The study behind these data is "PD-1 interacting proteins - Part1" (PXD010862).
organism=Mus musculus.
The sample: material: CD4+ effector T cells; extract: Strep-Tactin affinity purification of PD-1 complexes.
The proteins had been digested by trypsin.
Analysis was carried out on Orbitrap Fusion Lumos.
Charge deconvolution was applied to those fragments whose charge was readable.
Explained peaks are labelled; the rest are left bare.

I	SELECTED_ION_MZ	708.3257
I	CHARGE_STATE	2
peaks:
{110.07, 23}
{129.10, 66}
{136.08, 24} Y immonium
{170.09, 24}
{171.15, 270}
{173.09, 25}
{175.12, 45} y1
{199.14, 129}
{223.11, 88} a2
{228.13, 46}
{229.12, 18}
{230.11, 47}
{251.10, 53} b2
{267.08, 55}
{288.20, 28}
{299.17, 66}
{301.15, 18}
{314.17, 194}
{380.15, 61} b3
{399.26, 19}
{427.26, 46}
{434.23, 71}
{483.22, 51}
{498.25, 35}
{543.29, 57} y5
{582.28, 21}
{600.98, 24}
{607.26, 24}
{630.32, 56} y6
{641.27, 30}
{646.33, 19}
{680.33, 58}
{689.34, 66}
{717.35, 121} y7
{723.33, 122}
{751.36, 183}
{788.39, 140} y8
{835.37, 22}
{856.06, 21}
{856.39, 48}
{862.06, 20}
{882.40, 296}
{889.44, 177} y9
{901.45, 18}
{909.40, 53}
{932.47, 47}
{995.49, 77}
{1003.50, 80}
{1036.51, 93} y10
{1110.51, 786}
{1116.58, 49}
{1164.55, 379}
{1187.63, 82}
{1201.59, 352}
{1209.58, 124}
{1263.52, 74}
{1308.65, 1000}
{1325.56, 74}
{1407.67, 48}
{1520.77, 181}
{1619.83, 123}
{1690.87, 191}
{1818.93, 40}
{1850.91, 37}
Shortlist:
  SYEFTASSPAEAR, 0.90
PTMs: none
Monoisotopic mass: 1414.6365 Da
Intensity explained: 13%
Protein match: Src kinase-associated phosphoprotein 1 (Skap1, Q3UUV5)
Protein positions: 187-199
Species: Mus musculus
Neutral mass: 1414.637 Da